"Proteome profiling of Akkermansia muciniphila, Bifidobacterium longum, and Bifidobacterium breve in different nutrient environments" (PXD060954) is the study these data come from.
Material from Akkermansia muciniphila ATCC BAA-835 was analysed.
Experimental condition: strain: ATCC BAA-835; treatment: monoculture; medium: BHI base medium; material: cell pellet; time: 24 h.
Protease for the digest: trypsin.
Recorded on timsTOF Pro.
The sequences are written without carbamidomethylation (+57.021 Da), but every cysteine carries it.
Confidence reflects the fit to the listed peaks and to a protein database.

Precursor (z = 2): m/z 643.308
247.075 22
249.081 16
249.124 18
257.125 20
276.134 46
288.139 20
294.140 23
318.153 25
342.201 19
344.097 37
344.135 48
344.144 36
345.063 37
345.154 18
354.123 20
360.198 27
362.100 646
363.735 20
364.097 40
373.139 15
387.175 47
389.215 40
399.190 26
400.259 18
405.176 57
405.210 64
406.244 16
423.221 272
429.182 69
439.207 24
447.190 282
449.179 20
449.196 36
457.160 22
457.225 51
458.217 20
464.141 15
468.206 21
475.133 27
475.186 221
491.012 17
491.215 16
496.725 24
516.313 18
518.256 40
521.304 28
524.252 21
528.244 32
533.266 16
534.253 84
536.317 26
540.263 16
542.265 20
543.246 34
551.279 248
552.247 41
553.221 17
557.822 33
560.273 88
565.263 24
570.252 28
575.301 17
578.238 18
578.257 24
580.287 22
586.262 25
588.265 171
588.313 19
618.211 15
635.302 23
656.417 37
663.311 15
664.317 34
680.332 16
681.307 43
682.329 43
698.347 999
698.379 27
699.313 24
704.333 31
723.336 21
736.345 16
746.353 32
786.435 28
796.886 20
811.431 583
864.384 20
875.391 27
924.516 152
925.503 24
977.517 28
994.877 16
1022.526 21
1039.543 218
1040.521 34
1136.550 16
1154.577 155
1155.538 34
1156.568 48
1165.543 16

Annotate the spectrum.
m/z 698.347: y(5)+
m/z 362.100: b(3)+
m/z 811.431: y(6)+
m/z 447.190: a(4)+
m/z 423.221: y(3)+
m/z 551.279: y(4)+
m/z 475.186: b(4)+
m/z 1039.543: y(8)+
m/z 588.265: b(5)+
m/z 1154.577: y(9)+
m/z 924.516: y(7)+
m/z 560.273: a(5)+
m/z 534.253: y(4)-NH3+
m/z 405.210: y(3)-H2O+
m/z 405.176: internal FQE
m/z 457.225: internal DDLI
m/z 276.134: internal FQ
m/z 552.247: internal FQEF
m/z 518.256: internal IFQE
m/z 389.215: internal IFQ
m/z 344.144: internal DDL
m/z 570.252: b(5)-H2O+
m/z 247.075: b(2)+
m/z 1022.526: y(8)-NH3+
m/z 342.201: internal DLI
m/z 533.266: y(4)-H2O+
m/z 680.332: y(5)-H2O+
m/z 1136.550: y(9)-H2O+

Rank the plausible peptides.
MDDLIFQEFK
Chance of being right: 0.99
Other candidates: nothing close

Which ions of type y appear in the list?
y3, y4, y5, y6, y7, y8 and y9.

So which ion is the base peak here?
The ion at m/z 698.347 is y(5)+, corresponding to the last 5 residues (FQEFK), charge 1+.

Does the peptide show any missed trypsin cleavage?
No, none.

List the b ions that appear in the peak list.
b2, b3, b4 and b5.